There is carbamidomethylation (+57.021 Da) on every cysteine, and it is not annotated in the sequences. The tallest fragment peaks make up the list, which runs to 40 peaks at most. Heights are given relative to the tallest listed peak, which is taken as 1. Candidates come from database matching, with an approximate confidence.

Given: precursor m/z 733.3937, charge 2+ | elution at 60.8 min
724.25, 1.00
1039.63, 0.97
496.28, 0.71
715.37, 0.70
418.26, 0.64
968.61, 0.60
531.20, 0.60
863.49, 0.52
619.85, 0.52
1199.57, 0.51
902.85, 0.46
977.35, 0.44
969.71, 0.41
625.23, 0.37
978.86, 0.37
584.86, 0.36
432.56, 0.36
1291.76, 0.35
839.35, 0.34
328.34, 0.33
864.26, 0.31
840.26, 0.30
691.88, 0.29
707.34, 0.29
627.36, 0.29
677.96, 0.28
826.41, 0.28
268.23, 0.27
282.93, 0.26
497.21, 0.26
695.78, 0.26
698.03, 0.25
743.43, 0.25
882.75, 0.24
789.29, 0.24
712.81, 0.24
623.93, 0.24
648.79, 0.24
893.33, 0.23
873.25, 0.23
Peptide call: DIVVAETLEDLDK(+6.02)
Match confidence: 99%
Other candidates: nothing close
Explained intensity: 35% | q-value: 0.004 | Source protein: Reticulocalbin-3 (Rcn3, Q8BH97) | Residues: 202-214 | Taxon: Mus musculus | Observed mass: 1464.773 Da
Peak assignments: 268.23: y2 | 496.28: y4 | 625.23: y5 | 839.35: y7 | 968.61: y8 | 1039.63: y9 | 328.34: b3 | 627.36: b6 | 724.25: precursor-H2O(2+) | 497.21: y4 M+1 | 969.71: y8 M+1

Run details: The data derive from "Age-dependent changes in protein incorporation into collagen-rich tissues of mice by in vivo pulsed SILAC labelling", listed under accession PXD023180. The sample was taken from Mus musculus. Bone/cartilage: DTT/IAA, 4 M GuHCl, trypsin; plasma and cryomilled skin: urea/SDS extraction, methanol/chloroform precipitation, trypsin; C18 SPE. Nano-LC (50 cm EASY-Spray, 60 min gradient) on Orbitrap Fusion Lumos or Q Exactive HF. Sample conditions: treatment: pulsed SILAC heavy lysine diet. The protein sample was treated with trypsin for digestion. Fragment ions were generated by CID. Fragments were measured at unit resolution, so match them within 0.5 m/z.